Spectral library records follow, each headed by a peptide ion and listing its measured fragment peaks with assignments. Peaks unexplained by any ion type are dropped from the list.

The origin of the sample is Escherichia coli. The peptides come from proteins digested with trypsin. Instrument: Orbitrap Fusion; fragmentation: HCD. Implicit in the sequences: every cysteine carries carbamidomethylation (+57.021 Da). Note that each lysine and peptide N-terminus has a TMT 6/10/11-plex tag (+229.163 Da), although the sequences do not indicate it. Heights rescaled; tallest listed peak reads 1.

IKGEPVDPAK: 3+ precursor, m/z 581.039
-----
- 272.689[0.07] [y3(2+)]
- 315.265[0.04] [a1]
- 343.260[0.06] [b1]
- 350.766[0.04] [b2(2+)]
- 376.282[0.27] [y1]
- 379.276[0.05] [b3(2+)]
- 443.798[0.49] [b4(2+)]
- 447.319[0.12] [y2]
- 492.324[0.18] [b5(2+)]
- 541.858[0.11] [b6(2+)]
- 542.360[0.11] [b6(2+)+i]
- 544.371[1.00] [y3]
- 575.369[0.06] [precursor-NH3(3+)]
- 599.371[0.72] [b7(2+)]
- 659.399[0.15] [y4]
- 699.927[0.04] [y9(2+)]
- 855.519[0.10] [y6]
- 858.593[0.04] [a4]
- 886.586[0.09] [b4]
- 1197.734[0.09] [b7]
-----
Chance of being right: 99%